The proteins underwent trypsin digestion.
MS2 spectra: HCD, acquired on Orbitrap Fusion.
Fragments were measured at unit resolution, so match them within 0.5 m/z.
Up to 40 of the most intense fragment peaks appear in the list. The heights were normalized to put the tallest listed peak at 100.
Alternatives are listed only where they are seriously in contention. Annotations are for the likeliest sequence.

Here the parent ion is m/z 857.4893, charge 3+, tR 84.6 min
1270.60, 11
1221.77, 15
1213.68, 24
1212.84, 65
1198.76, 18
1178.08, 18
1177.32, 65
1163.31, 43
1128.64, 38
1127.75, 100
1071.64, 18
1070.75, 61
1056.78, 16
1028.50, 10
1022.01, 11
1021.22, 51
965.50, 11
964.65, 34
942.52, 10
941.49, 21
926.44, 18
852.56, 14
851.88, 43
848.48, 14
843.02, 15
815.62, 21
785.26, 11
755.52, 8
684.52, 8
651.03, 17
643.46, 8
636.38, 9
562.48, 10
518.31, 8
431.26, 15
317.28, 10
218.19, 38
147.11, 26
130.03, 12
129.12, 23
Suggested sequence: none found